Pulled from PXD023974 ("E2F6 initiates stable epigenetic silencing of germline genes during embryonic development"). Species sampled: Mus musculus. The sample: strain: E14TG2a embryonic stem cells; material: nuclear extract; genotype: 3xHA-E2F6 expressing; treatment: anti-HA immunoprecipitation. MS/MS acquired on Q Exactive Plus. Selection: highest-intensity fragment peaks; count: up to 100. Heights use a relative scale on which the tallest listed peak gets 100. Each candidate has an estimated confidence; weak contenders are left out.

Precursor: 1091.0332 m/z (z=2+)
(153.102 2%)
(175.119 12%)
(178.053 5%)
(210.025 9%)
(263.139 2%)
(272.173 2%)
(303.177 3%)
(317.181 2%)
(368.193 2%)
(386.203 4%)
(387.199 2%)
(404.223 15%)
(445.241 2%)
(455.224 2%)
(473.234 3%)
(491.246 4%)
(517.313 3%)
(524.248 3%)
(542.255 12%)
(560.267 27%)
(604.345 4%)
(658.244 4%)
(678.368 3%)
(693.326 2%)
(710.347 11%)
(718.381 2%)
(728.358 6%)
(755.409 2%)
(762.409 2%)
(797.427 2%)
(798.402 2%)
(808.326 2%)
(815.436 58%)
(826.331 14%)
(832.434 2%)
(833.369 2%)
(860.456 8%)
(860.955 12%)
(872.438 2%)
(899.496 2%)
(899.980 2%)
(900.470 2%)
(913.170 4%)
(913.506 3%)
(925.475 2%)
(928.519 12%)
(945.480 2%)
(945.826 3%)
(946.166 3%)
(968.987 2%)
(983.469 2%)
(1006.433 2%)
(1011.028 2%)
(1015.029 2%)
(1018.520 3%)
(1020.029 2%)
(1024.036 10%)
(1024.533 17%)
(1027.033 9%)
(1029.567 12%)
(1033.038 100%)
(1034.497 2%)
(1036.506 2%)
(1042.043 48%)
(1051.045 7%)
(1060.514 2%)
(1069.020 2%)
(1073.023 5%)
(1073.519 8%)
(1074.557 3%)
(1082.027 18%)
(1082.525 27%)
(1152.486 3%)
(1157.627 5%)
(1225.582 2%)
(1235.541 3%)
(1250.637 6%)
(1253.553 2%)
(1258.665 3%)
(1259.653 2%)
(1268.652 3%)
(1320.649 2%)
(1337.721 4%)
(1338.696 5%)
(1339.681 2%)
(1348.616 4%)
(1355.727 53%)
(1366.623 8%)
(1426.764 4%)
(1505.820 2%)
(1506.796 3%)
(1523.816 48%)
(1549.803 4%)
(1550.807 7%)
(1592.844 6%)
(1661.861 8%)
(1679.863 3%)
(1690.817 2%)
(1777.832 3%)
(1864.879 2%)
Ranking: {"KSTSSS(ph)PAPTQTLPNSITQR": "95%"}
Chemical formula: C87H150N27O36P
Precursor mass error: +2.0 ppm
Bond coverage: 17 of 19
Protein: Treacle protein (Tcof1, O08784)
Protein positions: 1123-1142
Protein's organism: Mus musculus
Order not fixed by the main ion series: K1-S2
Fragment ions: 175.119 [y1], 303.177 [y2], 317.181 [b3], 386.203 [b4-H2O], 387.199 [b4-H2O isotope], 473.234 [b5-H2O], 491.246 [b5], 517.313 [y4], 560.267 [b6-H3PO4], 604.345 [y5], 658.244 [b6], 678.368 [y12 2+], 718.381 [y6], 728.358 [b8-H3PO4], 762.409 [y14 2+], 797.427 [y7-H2O], 808.326 [b8-H2O], 815.436 [y7], 826.331 [b8], 928.519 [y8], 983.469 [y18 2+], 1029.567 [y9], 1042.043 [parent-H3PO4 2+], 1082.027 [parent-H2O 2+], 1082.525 [parent-NH3 2+], 1152.486 [b11], 1157.627 [y10], 1235.541 [b12-H2O], 1258.665 [y11], 1259.653 [y11 isotope], 1268.652 [b13-H3PO4], 1337.721 [y12-H2O], 1338.696 [y12-NH3], 1339.681 [y12-NH3 isotope], 1348.616 [b13-H2O], 1355.727 [y12], 1366.623 [b13], 1426.764 [y13], 1506.796 [y14-NH3], 1523.816 [y14], 1592.844 [y15-H3PO4], 1679.863 [b17-H3PO4], 1690.817 [y15], 1777.832 [b17], 1864.879 [y17]